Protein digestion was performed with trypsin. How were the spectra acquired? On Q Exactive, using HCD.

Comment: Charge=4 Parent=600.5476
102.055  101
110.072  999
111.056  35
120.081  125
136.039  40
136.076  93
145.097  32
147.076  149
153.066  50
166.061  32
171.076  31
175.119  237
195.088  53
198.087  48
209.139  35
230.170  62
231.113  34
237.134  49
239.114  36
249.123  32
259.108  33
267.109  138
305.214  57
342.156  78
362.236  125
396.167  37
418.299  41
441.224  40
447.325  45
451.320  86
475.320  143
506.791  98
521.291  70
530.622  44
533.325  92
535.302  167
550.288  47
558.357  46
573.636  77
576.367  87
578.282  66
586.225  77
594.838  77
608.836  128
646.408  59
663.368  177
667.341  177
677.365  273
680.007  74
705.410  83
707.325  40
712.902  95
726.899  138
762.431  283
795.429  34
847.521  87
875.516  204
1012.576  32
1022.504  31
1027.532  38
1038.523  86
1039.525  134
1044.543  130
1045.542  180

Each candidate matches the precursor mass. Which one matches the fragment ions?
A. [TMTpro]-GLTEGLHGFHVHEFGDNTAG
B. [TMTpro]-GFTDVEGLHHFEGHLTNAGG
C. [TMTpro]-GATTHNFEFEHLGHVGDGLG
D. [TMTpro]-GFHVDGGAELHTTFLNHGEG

A ([TMTpro]-GLTEGLHGFHVHEFGDNTAG).

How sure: 99%
Assigned peaks: 102.055 -> Imm-E, 110.072 -> Imm-H, 120.081 -> Imm-F, 147.076 -> y2, 195.088 -> internal HG, 209.139 -> internal HV-CO, 237.134 -> internal HV, 239.114 -> internal HE-CO, 267.109 -> internal HE, 305.214 -> intact tag, 342.156 -> internal HGF, 362.236 -> b1, 441.224 -> internal GFHV, 447.325 -> a2, 475.320 -> b2, 506.791 -> b7^2, 530.622 -> b12^3, 535.302 -> b8^2, 558.357 -> b3-H2O, 573.636 -> b13^3, 576.367 -> b3, 608.836 -> b9^2, 677.365 -> b10^2, 680.007 -> b16^3, 705.410 -> b4, 726.899 -> b11^2, 762.431 -> b5, 795.429 -> b12^2, 847.521 -> a6, 875.516 -> b6, 1012.576 -> b7